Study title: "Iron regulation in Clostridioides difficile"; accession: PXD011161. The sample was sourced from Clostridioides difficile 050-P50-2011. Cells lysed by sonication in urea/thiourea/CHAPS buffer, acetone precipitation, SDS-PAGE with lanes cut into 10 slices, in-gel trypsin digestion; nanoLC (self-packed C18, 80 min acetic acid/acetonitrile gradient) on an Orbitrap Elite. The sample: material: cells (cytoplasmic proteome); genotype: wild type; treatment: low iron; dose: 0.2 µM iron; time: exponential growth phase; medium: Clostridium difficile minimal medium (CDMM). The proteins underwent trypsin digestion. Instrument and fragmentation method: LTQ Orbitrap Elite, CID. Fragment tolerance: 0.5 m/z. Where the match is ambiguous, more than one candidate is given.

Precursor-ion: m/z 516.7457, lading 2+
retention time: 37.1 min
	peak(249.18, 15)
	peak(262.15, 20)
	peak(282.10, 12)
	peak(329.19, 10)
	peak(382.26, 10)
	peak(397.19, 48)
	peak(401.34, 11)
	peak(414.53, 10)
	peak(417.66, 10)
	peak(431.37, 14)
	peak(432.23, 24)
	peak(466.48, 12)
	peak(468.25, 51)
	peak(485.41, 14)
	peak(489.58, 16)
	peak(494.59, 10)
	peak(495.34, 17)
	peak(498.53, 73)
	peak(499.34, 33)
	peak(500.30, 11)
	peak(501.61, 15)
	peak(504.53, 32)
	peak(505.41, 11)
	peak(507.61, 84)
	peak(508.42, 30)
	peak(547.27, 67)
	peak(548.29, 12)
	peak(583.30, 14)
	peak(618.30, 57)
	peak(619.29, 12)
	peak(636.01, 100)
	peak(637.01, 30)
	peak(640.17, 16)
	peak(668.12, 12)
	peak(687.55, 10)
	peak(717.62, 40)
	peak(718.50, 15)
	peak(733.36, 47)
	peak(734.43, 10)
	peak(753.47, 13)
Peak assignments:
262.15,y2 +DK
432.23,y4 +GL
547.27,y5 +D
618.30,y6 +A
733.36,y7 +D
282.10,b3-H2O
397.19,b4-H2O
468.25,b5-H2O
583.30,b6-H2O
640.17,b7-H2O
507.61,precursor-H2O(2+)
548.29,y5 M+1
619.29,y6 M+1
734.43,y7 M+1
Likeliest peptide: EGLDADGLDK
Estimated confidence: high, 99%
Explained intensity: 45%
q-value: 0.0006
Organism: Clostridioides difficile
Observed mass: 1031.477 Da
Order not fixed by the main ion series: E1-L3, G7-L8, D9-K10